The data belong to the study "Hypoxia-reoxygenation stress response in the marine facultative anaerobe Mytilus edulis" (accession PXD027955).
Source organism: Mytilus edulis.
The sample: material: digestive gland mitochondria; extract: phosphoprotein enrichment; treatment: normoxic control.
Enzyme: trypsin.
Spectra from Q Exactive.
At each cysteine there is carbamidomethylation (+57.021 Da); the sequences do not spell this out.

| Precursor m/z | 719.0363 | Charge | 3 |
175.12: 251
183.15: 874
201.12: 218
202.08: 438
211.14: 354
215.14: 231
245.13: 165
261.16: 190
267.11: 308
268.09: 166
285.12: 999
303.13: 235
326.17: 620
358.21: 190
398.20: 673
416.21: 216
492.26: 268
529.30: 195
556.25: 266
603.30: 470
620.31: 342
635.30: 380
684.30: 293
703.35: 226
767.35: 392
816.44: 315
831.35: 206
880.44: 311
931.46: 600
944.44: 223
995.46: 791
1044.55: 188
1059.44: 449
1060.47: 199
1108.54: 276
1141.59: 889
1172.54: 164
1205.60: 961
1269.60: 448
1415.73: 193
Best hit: NSTIIFPLPIDLM(ox)QSFM(ox)R
Conf.: confident, 99%
Runners-up: none close
Error: +0.8 ppm
Cleavages seen: 11 of 17
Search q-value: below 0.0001
Peak labels:
ion	m/z
y1	175.12
y4	556.25
y5	684.30
y6	831.35
y7	944.44
y9	1172.54
y10	1269.60
y10(2+)	635.30
b2	202.08
b3	303.13
b4	416.21
b5	529.30
y4-CH4SO	492.26
y5-CH4SO	620.31
y6-CH4SO	767.35
y7-CH4SO	880.44
y8-CH4SO	995.46
y9-CH4SO	1108.54
y10-CH4SO	1205.60
y12-CH4SO	1415.73
b3-H2O	285.12
b4-H2O	398.20
int(PID)	326.17
int(IFP)	358.21